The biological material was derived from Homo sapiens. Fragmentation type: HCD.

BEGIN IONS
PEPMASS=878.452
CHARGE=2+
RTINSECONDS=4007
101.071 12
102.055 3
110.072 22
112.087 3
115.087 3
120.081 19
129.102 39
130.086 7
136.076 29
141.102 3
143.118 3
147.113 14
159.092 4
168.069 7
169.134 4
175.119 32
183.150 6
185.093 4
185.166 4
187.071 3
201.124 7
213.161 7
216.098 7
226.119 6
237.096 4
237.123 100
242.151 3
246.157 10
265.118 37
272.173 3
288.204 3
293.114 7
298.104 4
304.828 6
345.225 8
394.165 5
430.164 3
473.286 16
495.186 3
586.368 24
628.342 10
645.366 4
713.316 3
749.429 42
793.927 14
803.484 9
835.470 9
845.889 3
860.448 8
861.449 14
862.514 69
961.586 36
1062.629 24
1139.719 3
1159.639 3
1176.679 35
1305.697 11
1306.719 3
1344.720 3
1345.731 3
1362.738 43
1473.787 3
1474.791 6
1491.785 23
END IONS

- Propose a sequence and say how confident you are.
  TYEGENTVLYLQVAR (99%)

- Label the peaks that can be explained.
  imm. Q 101.071
imm. E 102.055
imm. R-17 112.087
imm. Y 136.076
y1 175.119
int(VL-28) 185.166
int(EG) 187.071
int(TV) 201.124
int(VL) 213.161
int(NT) 216.098
a2 237.123
int(LQ) 242.151
y2 246.157
b2 265.118
int(YE) 293.114
y3 345.225
b3 394.165
y4 473.286
y5 586.368
y6 749.429
y7 862.514
y8 961.586
y9 1062.629
y10-17 1159.639
y10 1176.679
y12-18 1344.720
y12-17 1345.731
y12 1362.738
y13-18 1473.787
y13 1491.785